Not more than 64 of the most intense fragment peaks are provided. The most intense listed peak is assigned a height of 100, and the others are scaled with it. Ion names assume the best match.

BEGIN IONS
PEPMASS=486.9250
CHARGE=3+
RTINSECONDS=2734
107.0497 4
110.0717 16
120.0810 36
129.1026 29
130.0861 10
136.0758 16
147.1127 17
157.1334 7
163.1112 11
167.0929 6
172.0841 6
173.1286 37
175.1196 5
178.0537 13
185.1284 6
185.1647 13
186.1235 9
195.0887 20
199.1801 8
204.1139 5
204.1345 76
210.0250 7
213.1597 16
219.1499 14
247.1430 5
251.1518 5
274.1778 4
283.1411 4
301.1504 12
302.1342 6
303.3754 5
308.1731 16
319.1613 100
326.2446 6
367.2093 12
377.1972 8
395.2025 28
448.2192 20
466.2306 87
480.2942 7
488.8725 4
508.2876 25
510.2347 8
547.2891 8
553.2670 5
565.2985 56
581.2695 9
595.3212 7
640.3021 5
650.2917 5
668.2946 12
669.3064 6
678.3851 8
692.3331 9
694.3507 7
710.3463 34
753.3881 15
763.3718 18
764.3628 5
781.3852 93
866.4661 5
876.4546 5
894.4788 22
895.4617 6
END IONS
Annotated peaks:
m/z 147.1127: y1 +K
m/z 204.1345: y2 +G
m/z 319.1613: y3 +N[+0.9840]
m/z 466.2306: y4 +F
m/z 565.2985: y5 +V
m/z 678.3851: y6 +I
m/z 395.2025: b4
m/z 508.2876: b5 +I
m/z 595.3212: b6 +S
m/z 710.3463: b7 +D
m/z 781.3852: b8 +A
m/z 129.1026: y1-H2O
m/z 130.0861: y1-NH3
m/z 186.1235: y2-H2O
m/z 301.1504: y3-H2O
m/z 302.1342: y3-NH3
m/z 448.2192: y4-H2O
m/z 377.1972: b4-H2O
m/z 692.3331: b7-H2O
m/z 763.3718: b8-H2O
m/z 876.4546: b9-H2O
m/z 173.1286: a2
m/z 367.2093: a4
m/z 480.2942: a5
m/z 753.3881: a8
m/z 157.1334: internal AI-CO
m/z 167.0929: internal GH-CO
m/z 185.1284: internal AI
m/z 185.1647: internal IV-CO
m/z 195.0887: internal GH
m/z 213.1597: internal IV
m/z 219.1499: internal VF-CO
m/z 247.1430: internal VF
m/z 251.1518: internal HI
m/z 308.1731: internal LGH
m/z 110.0717: imm(H)
m/z 120.0810: imm(F)
Likeliest peptide: SLGHISDAIVFN[+0.9840]GK
P(correct): 0.99
Explained intensity: 82%; Backbone bonds with an ion: 10 of 13; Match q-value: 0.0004

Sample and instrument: The peptides come from proteins digested with trypsin. Note that the data were acquired on Q Exactive with HCD fragmentation.